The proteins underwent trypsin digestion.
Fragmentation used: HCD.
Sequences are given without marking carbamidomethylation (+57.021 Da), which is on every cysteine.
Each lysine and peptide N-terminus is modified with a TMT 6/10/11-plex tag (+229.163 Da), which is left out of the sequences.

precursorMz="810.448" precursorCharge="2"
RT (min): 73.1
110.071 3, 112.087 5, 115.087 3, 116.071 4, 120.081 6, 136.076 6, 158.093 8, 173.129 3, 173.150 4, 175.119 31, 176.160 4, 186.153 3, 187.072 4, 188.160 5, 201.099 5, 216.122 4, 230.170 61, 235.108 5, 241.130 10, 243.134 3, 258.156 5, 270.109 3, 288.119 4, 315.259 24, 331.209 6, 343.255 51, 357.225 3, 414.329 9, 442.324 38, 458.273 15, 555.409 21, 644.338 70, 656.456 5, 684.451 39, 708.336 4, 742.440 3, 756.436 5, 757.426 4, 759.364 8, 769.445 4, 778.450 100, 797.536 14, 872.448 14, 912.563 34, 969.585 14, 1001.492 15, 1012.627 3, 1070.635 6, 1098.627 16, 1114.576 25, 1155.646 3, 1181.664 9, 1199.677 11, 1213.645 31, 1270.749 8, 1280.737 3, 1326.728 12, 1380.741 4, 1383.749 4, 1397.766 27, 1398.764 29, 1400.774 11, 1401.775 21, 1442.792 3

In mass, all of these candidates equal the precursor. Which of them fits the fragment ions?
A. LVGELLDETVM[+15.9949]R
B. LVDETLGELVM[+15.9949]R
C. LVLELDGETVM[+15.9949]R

C, which is LVLELDGETVM[+15.9949]R.

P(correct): 0.99
What each peak is: 112.087 imm R-NH3, 158.093 y1-NH3, 175.119 y1, 230.170 tag ion, 258.156 y2-CH4SO, 270.109 int. GET-H2O, 288.119 int. GET, 315.259 a1, 343.255 b1, 357.225 y3-CH4SO, 414.329 a2, 442.324 b2, 458.273 y4-CH4SO, 555.409 b3, 644.338 y6-CH4SO, 656.456 a4, 684.451 b4, 708.336 y6, 759.364 y7-CH4SO, 778.450 precursor-CH4SO(2+), 797.536 b5, 872.448 y8-CH4SO, 912.563 b6, 969.585 b7, 1001.492 y9-CH4SO, 1070.635 a8, 1098.627 b8, 1114.576 y10-CH4SO, 1181.664 b9-H2O, 1199.677 b9, 1213.645 y11-CH4SO, 1280.737 b10-H2O